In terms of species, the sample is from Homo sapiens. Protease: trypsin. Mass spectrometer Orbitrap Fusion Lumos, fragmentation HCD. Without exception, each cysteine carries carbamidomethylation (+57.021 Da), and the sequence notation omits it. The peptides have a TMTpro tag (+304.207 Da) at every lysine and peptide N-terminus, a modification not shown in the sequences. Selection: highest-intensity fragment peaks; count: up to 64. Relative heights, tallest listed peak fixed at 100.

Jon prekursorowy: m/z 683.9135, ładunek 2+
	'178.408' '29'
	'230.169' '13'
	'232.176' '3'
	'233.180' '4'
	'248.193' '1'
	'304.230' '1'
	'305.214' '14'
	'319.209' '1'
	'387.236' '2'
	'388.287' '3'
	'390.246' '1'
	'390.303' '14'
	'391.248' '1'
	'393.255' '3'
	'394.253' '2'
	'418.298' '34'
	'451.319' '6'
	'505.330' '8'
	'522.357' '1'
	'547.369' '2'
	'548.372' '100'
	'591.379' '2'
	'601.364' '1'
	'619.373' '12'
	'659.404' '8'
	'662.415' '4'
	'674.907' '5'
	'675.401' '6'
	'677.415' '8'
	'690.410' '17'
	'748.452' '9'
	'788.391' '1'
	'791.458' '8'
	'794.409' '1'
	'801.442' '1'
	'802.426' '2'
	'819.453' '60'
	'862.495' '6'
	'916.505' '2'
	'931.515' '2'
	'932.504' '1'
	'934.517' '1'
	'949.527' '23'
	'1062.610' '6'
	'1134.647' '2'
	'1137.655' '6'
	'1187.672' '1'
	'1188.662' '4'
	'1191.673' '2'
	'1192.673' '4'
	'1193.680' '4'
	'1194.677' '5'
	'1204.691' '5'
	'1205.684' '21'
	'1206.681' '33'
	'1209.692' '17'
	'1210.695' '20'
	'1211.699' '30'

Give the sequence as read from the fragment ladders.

Precursor m/z = 683.9135, charge = 2+, neutral mass = 1365.812 Da.

y ladder (C-terminus first), start = water + proton (19.018):
y1 451.319: +432.301 = K(+304.21)
y2 548.372: +97.053 = P
y3 677.415: +129.043 = E
y4 748.452: +71.037 = A
y5 862.495: +114.043 = N
y6 949.527: +87.032 = S
How far from the last y ion to MH+? 417.29 = L/I with the terminal +304.21

Series: b; read from: N-terminus; start: a proton (1.007):
b1 418.298: +417.291 = L/I with the terminal +304.21
b2 505.330: +87.032 = S
b3 619.373: +114.043 = N
b4 690.410: +71.037 = A
b5 819.453: +129.043 = E
b6 916.505: +97.052 = P
Mass difference, last b ion to MH+ minus H2O: 432.30 = K(+304.21)

This spectrum was matched to ISNAEPK, which has a computed mass of 1365.811 Da. The masses do not tell L from I, so that choice is not read from the ladders.

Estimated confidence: secure
Assignments: y_2 (548.372) | b_5 (819.453) | b_1 (418.298) | y_6 (949.527) | b_4 (690.410) | tag ion (305.214) | a_1 (390.303) | b_3 (619.373) | y_4 (748.452) | y_3 (677.415) | a_5 (791.458) | y_3-H2O (659.404) | b_2 (505.330) | precursor-NH3^2+ (675.401) | y_1 (451.319) | y_5 (862.495) | precursor-H2O^2+ (674.907) | a_4 (662.415) | b_6 (916.505) | a_3 (591.379) | b_5-NH3 (802.426) | y_6-H2O (931.515) | b_3-H2O (601.364) | y_6-NH3 (932.504) | b_5-H2O (801.442)